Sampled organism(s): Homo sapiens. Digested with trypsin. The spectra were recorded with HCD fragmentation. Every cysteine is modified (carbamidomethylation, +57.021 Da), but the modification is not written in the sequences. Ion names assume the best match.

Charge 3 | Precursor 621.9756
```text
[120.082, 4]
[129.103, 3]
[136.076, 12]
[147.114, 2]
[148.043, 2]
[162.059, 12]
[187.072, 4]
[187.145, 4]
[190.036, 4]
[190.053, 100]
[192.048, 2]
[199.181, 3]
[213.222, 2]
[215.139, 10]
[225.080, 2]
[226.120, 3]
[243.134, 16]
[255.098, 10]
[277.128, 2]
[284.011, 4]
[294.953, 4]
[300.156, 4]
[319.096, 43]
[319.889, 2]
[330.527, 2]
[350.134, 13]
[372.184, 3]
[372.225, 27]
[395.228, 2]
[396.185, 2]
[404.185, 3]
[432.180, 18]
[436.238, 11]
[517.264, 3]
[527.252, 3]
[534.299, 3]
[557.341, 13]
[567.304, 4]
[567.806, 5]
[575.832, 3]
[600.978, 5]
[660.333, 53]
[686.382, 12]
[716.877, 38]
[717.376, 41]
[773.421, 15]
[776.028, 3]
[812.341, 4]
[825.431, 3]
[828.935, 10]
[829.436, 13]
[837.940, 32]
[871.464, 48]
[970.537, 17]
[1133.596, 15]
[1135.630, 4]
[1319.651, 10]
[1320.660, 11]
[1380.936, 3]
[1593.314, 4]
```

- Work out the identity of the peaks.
  129.103 y1-H2O, 136.076 imm. Y, 147.114 y1, 162.059 a1, 187.072 int. GE, 190.053 b1, 215.139 int. EL-CO, 226.120 int. PQ, 243.134 int. EL, 255.098 b2-CH4SO, 300.156 int. LGE, 319.096 b2, 350.134 int. GEY, 372.225 y3, 404.185 a3, 432.180 b3, 436.238 y8^2+, 527.252 b4-H2O, 557.341 y5, 567.304 y10^2+, 567.806 y10^2+ isotope, 660.333 y12^2+, 686.382 y6, 716.877 y13^2+, 717.376 y13^2+ isotope, 773.421 y14^2+, 828.935 y15-H2O^2+, 829.436 y15-H2O^2+ isotope, 837.940 y15^2+, 871.464 y8, 970.537 y9, 1133.596 y10, 1319.651 y12, 1320.660 y12 isotope

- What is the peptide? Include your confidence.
  [Acetyl]-M[Oxidation]ELLGEYVGQEGKPQK
Est. probability: 99%

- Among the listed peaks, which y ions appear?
  y1, y3, y5, y6, y8, y9, y10, y12, y13, y14 and y15.

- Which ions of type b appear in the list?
  b1, b2 and b3.